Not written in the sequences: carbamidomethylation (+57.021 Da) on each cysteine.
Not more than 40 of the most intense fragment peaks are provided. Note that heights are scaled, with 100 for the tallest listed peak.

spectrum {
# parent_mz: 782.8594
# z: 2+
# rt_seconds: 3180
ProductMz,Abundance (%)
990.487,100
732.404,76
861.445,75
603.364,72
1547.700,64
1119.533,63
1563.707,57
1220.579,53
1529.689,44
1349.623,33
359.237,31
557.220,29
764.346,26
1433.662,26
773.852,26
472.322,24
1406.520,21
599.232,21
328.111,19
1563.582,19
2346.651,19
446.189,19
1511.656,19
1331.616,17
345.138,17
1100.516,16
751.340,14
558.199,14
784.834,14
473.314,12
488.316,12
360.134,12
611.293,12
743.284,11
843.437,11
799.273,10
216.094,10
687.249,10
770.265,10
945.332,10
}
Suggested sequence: NTETEEEEMLLAR (confidence 50%); NTETEEEEMILAR (confidence 50%)
Observed mass: 1563.704 Da
Peak assignments, assuming the first:
216.094 → b2
328.111 → b3-17
345.138 → b3
359.237 → y3
446.189 → b4
472.322 → y4
557.220 → b5-18
558.199 → b5-17
603.364 → y5
687.249 → b6-17
732.404 → y6
773.852 → precursor-18^2
843.437 → y7-18
861.445 → y7
945.332 → b8-17
990.487 → y8
1119.533 → y9
1220.579 → y10
1331.616 → y11-18
1349.623 → y11

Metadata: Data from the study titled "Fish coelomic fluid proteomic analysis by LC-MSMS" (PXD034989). Proteolysis was carried out with trypsin. Note that the instrument was timsTOF Pro.